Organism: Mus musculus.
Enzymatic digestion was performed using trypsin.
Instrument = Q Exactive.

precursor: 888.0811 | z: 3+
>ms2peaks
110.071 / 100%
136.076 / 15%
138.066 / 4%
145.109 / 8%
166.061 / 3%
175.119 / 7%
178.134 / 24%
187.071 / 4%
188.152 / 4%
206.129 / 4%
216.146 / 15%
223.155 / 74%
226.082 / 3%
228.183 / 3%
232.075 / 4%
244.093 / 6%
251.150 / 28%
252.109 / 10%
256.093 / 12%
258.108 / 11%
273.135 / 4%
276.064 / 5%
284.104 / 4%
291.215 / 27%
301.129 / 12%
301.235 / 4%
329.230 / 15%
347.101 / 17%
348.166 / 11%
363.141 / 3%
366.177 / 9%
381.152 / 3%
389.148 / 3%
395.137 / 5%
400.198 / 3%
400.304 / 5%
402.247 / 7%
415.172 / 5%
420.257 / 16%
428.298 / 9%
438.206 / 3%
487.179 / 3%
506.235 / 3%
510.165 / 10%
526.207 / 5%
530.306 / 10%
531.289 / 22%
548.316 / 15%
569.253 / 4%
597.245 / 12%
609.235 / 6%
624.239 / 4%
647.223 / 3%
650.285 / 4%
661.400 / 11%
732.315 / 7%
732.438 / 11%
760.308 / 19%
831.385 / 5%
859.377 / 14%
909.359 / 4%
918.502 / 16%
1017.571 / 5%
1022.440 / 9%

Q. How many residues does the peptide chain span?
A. Number of residues: 21.

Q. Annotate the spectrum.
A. imm H = 110.071, imm Y = 136.076, intact tag = 145.109, internal GE = 187.071, a2 = 223.155, internal NE-H2O = 226.082, internal C[+57.0215]A = 232.075, internal NE = 244.093, b2 = 251.150, internal HN = 252.109, internal QE = 258.108, internal YH-CO = 273.135, internal DC[+57.0215] = 276.064, y1 = 291.215, internal YH = 301.129, internal DC[+57.0215]A = 347.101, b3-H2O = 348.166, internal HNE-H2O = 363.141, b3 = 366.177, internal HNE = 381.152, internal IDC[+57.0215] = 389.148, internal C[+57.0215]AY = 395.137, internal VYH = 400.198, y2-H2O = 402.247, internal YHN = 415.172, y2 = 420.257, internal NENE = 487.179, internal DC[+57.0215]AY = 510.165, b4 = 526.207, y3-H2O = 530.306, y3-NH3 = 531.289, y3 = 548.316, a5 = 569.253, b5 = 597.245, y4 = 661.400, a6 = 732.315, y5 = 732.438, b6 = 760.308, a7 = 831.385, b7 = 859.377, y7 = 918.502, y8 = 1017.571, b8 = 1022.440

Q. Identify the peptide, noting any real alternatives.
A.
#1 HIDC[+57.0215]AYVYHNENEVGEAIQEK[+144.1021] - 99%